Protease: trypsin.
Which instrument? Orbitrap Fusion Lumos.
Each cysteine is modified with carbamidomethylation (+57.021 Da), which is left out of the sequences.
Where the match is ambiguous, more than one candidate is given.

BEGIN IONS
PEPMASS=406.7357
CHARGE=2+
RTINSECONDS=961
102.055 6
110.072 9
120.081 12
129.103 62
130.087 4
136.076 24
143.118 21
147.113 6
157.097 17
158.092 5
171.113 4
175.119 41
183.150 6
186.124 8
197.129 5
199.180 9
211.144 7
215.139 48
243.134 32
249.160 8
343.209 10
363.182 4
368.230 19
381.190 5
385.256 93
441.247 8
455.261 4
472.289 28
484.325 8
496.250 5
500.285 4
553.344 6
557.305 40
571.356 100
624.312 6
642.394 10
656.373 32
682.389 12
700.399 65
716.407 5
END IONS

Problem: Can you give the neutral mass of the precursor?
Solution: Applying (m/z − 1.00728) × 2 yields 811.457 Da.

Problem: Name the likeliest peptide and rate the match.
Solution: GVVGDPLR, firm, 99%

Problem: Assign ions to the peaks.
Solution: {"y1 +R": 175.119, "y3 +PL": 385.256, "y4 +D": 500.285, "y5 +G": 557.305, "y6 +V": 656.373, "b2 +GV": 157.097, "y1-NH3": 158.092, "y3-NH3": 368.230, "a2": 129.103}

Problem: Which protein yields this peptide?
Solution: histidine kinase (VC_2453, Q9KPC0), residues 399 to 406.

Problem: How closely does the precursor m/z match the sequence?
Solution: A theoretical m/z of 406.7349 puts the error at +2.0 ppm.